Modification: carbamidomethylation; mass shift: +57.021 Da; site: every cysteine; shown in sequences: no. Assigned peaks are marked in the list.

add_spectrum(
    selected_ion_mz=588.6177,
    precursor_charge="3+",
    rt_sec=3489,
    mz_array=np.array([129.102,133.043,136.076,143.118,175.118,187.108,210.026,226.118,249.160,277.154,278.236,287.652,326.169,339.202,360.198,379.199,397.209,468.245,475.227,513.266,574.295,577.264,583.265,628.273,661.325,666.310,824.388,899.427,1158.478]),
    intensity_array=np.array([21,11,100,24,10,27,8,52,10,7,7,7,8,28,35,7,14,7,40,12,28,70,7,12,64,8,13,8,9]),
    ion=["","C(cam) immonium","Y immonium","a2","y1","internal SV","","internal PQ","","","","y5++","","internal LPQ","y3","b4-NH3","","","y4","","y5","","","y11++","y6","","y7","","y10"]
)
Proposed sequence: GLPQLPSSCYSVDQGR
Estimated probability: 0.99
Calculated mass: 1762.8308 Da | Precursor error: +0.2 ppm | Explained intensity: 71% | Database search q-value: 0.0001 | Protein match: DENN domain-containing protein 2B (Dennd2b, Q924W7) | Protein positions: 296-311 | Observed mass: 1762.831 Da | Stretches of unproven order: G1-L5, S7-C9, Q14-G15

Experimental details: The sample was prepared from Mus musculus. Experimental condition: strain: mHippoE-2; material: hippocampal cell line lysate; extract: RNA pulldown, streptavidin-agarose, biotin elution. Proteins were cut into peptides with trypsin. Measured on Q Exactive HF.